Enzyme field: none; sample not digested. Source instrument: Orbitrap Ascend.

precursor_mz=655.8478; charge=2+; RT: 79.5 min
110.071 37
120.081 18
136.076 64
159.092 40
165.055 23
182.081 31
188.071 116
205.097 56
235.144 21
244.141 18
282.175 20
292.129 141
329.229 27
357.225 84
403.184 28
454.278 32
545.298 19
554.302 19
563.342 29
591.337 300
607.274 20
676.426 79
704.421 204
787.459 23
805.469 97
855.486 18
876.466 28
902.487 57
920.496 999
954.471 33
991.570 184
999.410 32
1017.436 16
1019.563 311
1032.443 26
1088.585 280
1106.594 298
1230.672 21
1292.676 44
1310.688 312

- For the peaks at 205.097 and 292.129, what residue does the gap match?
  The peaks are 87.032 apart, matching serine (S) with residue mass 87.032.

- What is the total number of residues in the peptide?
  It has 11 residues.

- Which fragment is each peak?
  y1 205.097
y2 292.129
y5 607.274
y8 954.471
b2 244.141
b3 357.225
b4 454.278
b5 591.337
b6 704.421
b7 805.469
b8 920.496
b9 1019.563
b10 1106.594
b7-H2O 787.459
b8-H2O 902.487
b10-H2O 1088.585
a3 329.229
a5 563.342
a6 676.426
a9 991.570
p 1310.688
internal-TDVS 403.184
Imm-H 110.071
Imm-W 159.092

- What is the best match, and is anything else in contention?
  RSLPHITDVSW
Probability: 99%

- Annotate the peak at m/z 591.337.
  That peak, m/z 591.337, is b5: the first 5 residues (RSLPH), charge 1+.

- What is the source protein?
  COMM domain-containing protein 3 (COMMD3, Q9UBI1), residues 120 to 130.

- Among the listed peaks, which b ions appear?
  b2, b3, b4, b5, b6, b7, b8, b9 and b10.

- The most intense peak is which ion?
  m/z 920.496 is labelled b8, which refers to the first 8 residues (RSLPHITD), charge 1+.